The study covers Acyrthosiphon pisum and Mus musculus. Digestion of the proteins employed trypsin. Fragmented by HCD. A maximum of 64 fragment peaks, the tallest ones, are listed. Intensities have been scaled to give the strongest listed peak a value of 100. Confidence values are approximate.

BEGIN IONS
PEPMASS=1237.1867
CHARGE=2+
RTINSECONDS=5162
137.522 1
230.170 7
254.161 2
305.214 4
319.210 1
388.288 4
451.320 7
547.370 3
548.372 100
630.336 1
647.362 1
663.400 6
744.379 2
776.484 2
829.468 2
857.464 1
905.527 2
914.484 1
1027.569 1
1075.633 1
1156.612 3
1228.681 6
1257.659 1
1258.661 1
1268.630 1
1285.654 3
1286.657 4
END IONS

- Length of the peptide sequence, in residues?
  19 residues in total.

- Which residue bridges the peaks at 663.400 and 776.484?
  Spacing 113.084 -> leucine or isoleucine (L/I), residue mass 113.084.

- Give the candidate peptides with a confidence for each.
  RPFTQNLGLEELGIELDPK[TMTpro] (99%)

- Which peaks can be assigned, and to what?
  254.161 (b2), 305.214 (cleaved tag), 451.320 (y1), 548.372 (y2), 630.336 (b5), 663.400 (y3), 744.379 (b6), 776.484 (y4), 829.468 (a7), 857.464 (b7), 905.527 (y5), 914.484 (b8), 1027.569 (b9), 1075.633 (y7), 1156.612 (b10), 1228.681 (precursor-NH3^2), 1257.659 (a11), 1258.661 (a11 13C), 1268.630 (b11-NH3), 1285.654 (b11), 1286.657 (b11 13C)